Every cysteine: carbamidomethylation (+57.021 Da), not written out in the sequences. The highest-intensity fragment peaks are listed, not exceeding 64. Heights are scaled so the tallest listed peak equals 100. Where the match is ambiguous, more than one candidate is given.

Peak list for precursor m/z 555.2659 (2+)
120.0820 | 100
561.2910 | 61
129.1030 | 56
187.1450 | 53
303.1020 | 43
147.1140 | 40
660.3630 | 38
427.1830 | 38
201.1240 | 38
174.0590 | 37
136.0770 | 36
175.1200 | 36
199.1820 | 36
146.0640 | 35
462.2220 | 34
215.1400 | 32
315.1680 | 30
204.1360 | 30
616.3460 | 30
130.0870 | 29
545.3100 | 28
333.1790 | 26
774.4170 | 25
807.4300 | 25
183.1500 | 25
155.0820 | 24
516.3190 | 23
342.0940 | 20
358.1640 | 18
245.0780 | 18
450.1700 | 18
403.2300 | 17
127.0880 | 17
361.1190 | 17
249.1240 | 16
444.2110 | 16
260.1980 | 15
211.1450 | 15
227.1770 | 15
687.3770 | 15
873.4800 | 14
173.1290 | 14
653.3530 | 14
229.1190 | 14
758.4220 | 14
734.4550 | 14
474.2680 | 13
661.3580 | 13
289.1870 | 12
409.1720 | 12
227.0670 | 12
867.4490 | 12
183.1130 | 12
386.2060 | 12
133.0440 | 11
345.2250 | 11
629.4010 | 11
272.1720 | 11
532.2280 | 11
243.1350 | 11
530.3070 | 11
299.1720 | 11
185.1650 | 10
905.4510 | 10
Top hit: [Acetyl]-MEFVVEEGK (secure, 99%)
PTMs: acetylation on the N-terminus
Calculated monoisotopic mass: 1108.5111 Da
Precursor mass error: +5.6 ppm
Share of listed intensity explained: 42%
Stretches of unproven order: none
Marked peaks:
120.0820 | 100 (F immonium)
561.2910 | 61 (y_5)
129.1030 | 56 (y_1-H2O)
187.1450 | 53 (none)
303.1020 | 43 (b_2)
147.1140 | 40 (y_1)
660.3630 | 38 (y_6)
427.1830 | 38 (none)
201.1240 | 38 (none)
174.0590 | 37 (b_1)
136.0770 | 36 (none)
175.1200 | 36 (none)
199.1820 | 36 (none)
146.0640 | 35 (a_1)
462.2220 | 34 (y_4)
215.1400 | 32 (none)
315.1680 | 30 (y_3-H2O)
204.1360 | 30 (y_2)
616.3460 | 30 (none)
130.0870 | 29 (y_1-NH3)
545.3100 | 28 (none)
333.1790 | 26 (y_3)
774.4170 | 25 (none)
807.4300 | 25 (y_7)
183.1500 | 25 (none)
155.0820 | 24 (none)
516.3190 | 23 (none)
342.0940 | 20 (none)
358.1640 | 18 (VEE internal)
245.0780 | 18 (none)
450.1700 | 18 (b_3)
403.2300 | 17 (none)
127.0880 | 17 (none)
361.1190 | 17 (none)
249.1240 | 16 (none)
444.2110 | 16 (y_4-H2O)
260.1980 | 15 (none)
211.1450 | 15 (none)
227.1770 | 15 (none)
687.3770 | 15 (none)
873.4800 | 14 (none)
173.1290 | 14 (none)
653.3530 | 14 (none)
229.1190 | 14 (none)
758.4220 | 14 (none)
734.4550 | 14 (none)
474.2680 | 13 (none)
661.3580 | 13 (none)
289.1870 | 12 (none)
409.1720 | 12 (none)
227.0670 | 12 (none)
867.4490 | 12 (none)
183.1130 | 12 (none)
386.2060 | 12 (none)
133.0440 | 11 (none)
345.2250 | 11 (none)
629.4010 | 11 (none)
272.1720 | 11 (none)
532.2280 | 11 (none)
243.1350 | 11 (none)
530.3070 | 11 (none)
299.1720 | 11 (none)
185.1650 | 10 (none)
905.4510 | 10 (none)

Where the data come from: Source species: Arabidopsis thaliana. Sample conditions: strain: Col-0; genotype: wild type; material: seedlings (cotyledons); treatment: lincomycin; time: 6 days after sowing; extract: soluble protein fraction. The proteins underwent trypsin digestion. The instrument was Q Exactive.